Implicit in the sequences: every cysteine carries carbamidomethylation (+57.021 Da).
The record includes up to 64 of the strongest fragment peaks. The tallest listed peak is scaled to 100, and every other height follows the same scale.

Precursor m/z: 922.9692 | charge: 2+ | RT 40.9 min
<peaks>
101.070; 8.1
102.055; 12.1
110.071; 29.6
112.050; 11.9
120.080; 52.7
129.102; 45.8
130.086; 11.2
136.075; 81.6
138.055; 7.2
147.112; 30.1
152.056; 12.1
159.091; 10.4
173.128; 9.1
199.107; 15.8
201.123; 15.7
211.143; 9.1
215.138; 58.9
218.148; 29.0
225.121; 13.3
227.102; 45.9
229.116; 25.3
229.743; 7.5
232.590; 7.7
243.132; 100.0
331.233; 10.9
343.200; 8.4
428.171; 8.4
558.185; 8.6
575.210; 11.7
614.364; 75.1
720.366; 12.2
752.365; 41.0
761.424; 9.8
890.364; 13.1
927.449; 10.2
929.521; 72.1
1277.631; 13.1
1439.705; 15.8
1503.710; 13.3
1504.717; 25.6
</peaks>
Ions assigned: y(1) +K (147.112) | y(2) +A (218.148) | y(3) +L (331.233) | y(5) +PW (614.364) | y(6) +F (761.424) | y(8) +PA (929.521) | y(11) +SNM[+15.9949] (1277.631) | y(13) +PE (1503.710) | y(13)++ (752.365) | b(2) +EL (243.132) | y(1)-H2O (129.102) | y(1)-NH3 (130.086) | y(2)-NH3 (201.123) | y(13)-CH4SO++ (720.366) | b(2)-H2O (225.121) | a(1) (102.055) | a(2) (215.138) | internal PE-CO (199.107) | internal PE (227.102) | internal PESNM[+15.9949] (575.210) | immonium F (120.080) | immonium W (159.091)
Sequence: ELVPESNM[+15.9949]PAFPWLAK
Chance of being right: 99%
Molecular formula: C86H129N19O24S; Intensity explained: 70%; Bond coverage: 9 of 15; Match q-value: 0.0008; Protein: Cytochrome c oxidase, subunit CcoO (VC_1441, Q9KS20); Organism: Vibrio cholerae; Observed mass: 1843.924 Da; Residues the ladder does not order: E1-L2, P4-E5, S6-M8, P9-A10, P12-W13

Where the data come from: The material is from Vibrio cholerae O1 biovar El Tor str. N16961. Sample conditions: material: cell lysate immunoprecipitate; genotype: wild type with SPA-tagged vcdP over-expression plasmid; treatment: anti-FLAG pull-down; medium: LB; time: mid-log phase. Protein digestion was performed with trypsin. The peptide ions were fragmented by HCD; the mass spectrometer was Q Exactive Plus.